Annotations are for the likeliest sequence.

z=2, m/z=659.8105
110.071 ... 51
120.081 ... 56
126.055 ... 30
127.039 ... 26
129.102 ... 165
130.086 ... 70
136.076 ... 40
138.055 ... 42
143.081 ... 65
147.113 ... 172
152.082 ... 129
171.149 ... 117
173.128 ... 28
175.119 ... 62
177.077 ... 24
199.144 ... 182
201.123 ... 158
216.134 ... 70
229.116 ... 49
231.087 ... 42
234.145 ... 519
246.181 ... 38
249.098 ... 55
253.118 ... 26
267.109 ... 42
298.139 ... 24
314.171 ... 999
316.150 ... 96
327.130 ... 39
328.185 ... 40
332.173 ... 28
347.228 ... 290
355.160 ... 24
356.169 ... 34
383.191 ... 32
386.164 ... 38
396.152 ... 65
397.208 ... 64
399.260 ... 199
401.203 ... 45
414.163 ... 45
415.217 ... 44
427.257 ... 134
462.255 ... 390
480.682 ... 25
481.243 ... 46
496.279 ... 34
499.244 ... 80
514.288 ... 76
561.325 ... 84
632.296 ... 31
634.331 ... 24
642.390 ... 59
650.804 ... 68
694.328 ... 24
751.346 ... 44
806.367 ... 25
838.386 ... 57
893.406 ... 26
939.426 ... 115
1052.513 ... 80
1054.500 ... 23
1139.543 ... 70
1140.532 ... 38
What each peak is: immonium H (110.071); immonium F (120.081); a1 (152.082); y1 (175.119); b2-H2O (249.098); b2 (267.109); b4 (481.243); p-H2O++ (650.804); y8 (694.328); y9 (751.346); y10 (838.386); y11 (939.426); y12 (1052.513); y13 (1139.543)
Ranking:
#1 [+42.0106]-HSITSGGSGGGGFR: 70%

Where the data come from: The analysed material came from Drosophila melanogaster. Proteins were proteolysed with trypsin. MS2 spectra: HCD, acquired on Q Exactive.